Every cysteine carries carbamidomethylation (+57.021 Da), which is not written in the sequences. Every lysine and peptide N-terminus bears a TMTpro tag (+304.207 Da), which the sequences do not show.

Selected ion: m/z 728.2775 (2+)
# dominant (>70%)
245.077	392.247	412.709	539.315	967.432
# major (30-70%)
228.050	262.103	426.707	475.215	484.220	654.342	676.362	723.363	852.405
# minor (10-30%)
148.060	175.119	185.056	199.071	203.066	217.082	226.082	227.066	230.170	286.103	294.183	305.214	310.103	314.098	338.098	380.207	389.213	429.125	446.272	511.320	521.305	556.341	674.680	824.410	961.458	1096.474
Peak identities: 148.06: y1+, 262.10: y2+, 392.25: b1+, 539.32: b2+, 654.34: b3+, 245.08: y2-NH3+, 521.31: b2-H2O+, 723.36: b4-H3PO4+, 852.41: b5-H3PO4+, 967.43: b6-H3PO4+, 1096.47: b7-H3PO4+, 511.32: a2+, 305.21: intact tag
Candidate peptides: {"SFDS[+79.9663]EDENE": 0.99}
Molecular formula: C50[13C]7H84N11[15N]2O29P
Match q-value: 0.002

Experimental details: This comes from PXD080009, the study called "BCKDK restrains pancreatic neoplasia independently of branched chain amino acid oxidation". Origin (species): Mus musculus. Experimental condition: material: pancreas tissue; extract: phosphopeptide enrichment (Fe-NTA). Enzymatic digestion was performed using trypsin. Peptides were fragmented with HCD and the spectra were recorded on Orbitrap Fusion Lumos.